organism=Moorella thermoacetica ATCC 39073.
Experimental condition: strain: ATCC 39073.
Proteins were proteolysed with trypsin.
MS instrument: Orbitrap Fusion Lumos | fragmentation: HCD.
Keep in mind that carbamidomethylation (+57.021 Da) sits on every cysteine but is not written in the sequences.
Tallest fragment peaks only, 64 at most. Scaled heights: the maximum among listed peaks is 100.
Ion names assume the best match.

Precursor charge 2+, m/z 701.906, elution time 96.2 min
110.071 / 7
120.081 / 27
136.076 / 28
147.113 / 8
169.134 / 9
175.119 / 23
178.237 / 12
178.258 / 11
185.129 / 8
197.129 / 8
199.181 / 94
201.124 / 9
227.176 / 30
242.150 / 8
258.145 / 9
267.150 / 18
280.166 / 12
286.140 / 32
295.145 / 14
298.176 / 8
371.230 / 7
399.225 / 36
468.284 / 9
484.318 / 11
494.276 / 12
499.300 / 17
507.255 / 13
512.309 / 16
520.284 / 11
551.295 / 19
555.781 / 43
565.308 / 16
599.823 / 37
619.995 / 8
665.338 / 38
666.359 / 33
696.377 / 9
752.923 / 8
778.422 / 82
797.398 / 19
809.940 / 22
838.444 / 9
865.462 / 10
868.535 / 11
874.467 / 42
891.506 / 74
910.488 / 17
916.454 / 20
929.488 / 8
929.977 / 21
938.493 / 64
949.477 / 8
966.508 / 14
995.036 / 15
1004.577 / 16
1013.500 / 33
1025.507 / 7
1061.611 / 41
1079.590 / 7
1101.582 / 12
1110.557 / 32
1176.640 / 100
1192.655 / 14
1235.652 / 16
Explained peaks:
ion	m/z
y1	175.119
y4	551.295
y5	665.338
y6	778.422
y7	891.506
y9	1061.611
y10	1176.640
b2	227.176
b4	399.225
b5	512.309
a2	199.181
a4	371.230
internal-IDG	286.140
F immonium	120.081
Rank 1: LIDGLIINFQTR
P(correct): 0.75
Runners-up: LIDGLILNFQTR, probability 0.20
These differ only by I and L, which have the same mass.
Measured neutral mass: 1401.797 Da
Probably co-isolated: LLQENIRPLDIMTATAFR [z=3] - y4 494.276, y5 565.308, y6 666.359, y7 797.398, y8 910.488, y9 1025.507, y11 1235.652